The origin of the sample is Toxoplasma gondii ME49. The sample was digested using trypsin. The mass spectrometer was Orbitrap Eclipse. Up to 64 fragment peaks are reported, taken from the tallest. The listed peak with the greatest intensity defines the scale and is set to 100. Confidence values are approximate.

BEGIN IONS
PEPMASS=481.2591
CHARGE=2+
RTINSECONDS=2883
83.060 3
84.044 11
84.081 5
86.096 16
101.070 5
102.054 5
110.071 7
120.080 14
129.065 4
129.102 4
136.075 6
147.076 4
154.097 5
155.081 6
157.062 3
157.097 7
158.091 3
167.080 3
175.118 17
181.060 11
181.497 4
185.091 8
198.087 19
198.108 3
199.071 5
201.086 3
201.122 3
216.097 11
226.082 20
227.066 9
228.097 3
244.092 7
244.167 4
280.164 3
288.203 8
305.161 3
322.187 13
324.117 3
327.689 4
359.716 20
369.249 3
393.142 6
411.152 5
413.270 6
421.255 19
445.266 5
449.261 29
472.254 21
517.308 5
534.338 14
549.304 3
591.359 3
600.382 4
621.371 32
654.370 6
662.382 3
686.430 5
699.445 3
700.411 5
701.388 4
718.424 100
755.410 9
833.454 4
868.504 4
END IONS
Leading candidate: QDPSLVFR
Confidence: 99%
Chemical formula: C43H68N12O13
Theoretical neutral mass: 960.5029 Da
Bond coverage: 7 of 7
From protein: Succinate dehydrogenase [ubiquinone] iron-sulfur subunit, mitochondrial (TGME49_215280, A0A125YH79)
Order not shown by the fragments: none
Matched peaks:
m/z 84.044: imm. Q-NH3
m/z 86.096: imm. L/I
m/z 101.070: a1+
m/z 120.080: imm. F
m/z 157.097: int PS-CO
m/z 158.091: y1-NH3+
m/z 167.080: int PS-H2O
m/z 175.118: y1+
m/z 185.091: int PS
m/z 201.122: int SL
m/z 216.097: a2+
m/z 226.082: b2-H2O+
m/z 227.066: b2-NH3+
m/z 244.092: b2+
m/z 305.161: y2-NH3+
m/z 322.187: y2+
m/z 324.117: b3-NH3+
m/z 359.716: y6++
m/z 411.152: b4-NH3+
m/z 421.255: y3+
m/z 472.254: p-H2O++
m/z 517.308: y4-NH3+
m/z 534.338: y4+
m/z 621.371: y5+
m/z 700.411: y6-H2O+
m/z 718.424: y6+
m/z 833.454: y7+